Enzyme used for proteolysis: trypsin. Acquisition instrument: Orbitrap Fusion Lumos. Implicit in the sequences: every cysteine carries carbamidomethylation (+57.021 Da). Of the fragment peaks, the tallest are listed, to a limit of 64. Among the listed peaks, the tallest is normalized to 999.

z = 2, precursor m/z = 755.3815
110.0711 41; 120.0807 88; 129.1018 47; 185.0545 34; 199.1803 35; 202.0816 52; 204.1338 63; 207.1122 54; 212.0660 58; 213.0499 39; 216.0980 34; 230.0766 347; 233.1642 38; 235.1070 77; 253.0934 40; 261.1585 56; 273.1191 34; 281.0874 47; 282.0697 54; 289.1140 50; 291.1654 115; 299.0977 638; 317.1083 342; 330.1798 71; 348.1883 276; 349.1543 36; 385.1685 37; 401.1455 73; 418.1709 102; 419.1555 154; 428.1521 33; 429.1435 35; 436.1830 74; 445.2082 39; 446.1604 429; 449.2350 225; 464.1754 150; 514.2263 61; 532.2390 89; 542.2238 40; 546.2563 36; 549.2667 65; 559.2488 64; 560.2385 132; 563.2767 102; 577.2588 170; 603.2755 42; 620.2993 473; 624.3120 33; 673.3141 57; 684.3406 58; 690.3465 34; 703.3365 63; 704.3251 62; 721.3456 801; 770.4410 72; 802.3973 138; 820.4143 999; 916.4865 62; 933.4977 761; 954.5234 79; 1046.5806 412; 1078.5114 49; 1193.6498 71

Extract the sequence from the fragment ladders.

The precursor ion at m/z 755.3815 carries charge 2+, so its neutral mass is 1508.748 Da.

With water plus a proton (19.018) as the starting point, the y ladder from the C-terminus reads:
y2 204.1338: +185.1160 = a gap that may be G + K (this step gives no order)
y3 291.1654: +87.0316 = S
y4 348.1883: +57.0229 = G
y5 449.2350: +101.0467 = T
y6 563.2767: +114.0417 = N
y7 620.2993: +57.0226 = G
y8 721.3456: +101.0463 = T
y9 820.4143: +99.0687 = V
y10 933.4977: +113.0834 = L/I
y11 1046.5806: +113.0829 = L/I
y12 1193.6498: +147.0692 = F
Delta (MH+ - last y): 316.11 = an unread stretch

b ladder from the N-terminus, baseline proton = 1.007:
b2 230.0766: +229.0693 = a gap that may be D + N (this step gives no order)
b3 317.1083: +87.0317 = S
b4 464.1754: +147.0671 = F
b5 577.2588: +113.0834 = L/I
b6 690.3465: +113.0877 = L/I

Result: {229.0693}SFLLVTGNTGS{185.1160}, incomplete where a mass is shown. L = Leu or Ile.

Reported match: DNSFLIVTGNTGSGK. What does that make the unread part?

229.0693 Da is DN, whose residues add up to 229.070.
185.1160 Da is GK, whose residues add up to 185.116.
The whole peptide comes to 1508.747 Da, against 1508.748 measured.

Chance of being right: 99%
Peaks accounted for: y2 at 204.1338, y3 at 291.1654, y4 at 348.1883, y5 at 449.2350, y6 at 563.2767, y7 at 620.2993, y8 at 721.3456, y9 at 820.4143, y10 at 933.4977, y11 at 1046.5806, y12 at 1193.6498, b2 at 230.0766, b3 at 317.1083, b4 at 464.1754, b5 at 577.2588, b6 at 690.3465, y1-H2O at 129.1018, y4-H2O at 330.1798, y6-NH3 at 546.2563, y7-NH3 at 603.2755, y8-H2O at 703.3365, y8-NH3 at 704.3251, y9-H2O at 802.3973, b2-H2O at 212.0660, b2-NH3 at 213.0499, b3-H2O at 299.0977, b5-H2O at 559.2488, b5-NH3 at 560.2385, b6-NH3 at 673.3141, a2 at 202.0816, a3 at 289.1140, a4 at 436.1830, a5 at 549.2667, internal SF-CO at 207.1122, internal NT at 216.0980, internal FL-CO at 233.1642, internal SF at 235.1070, internal FL at 261.1585, internal TGN at 273.1191, immonium F at 120.0807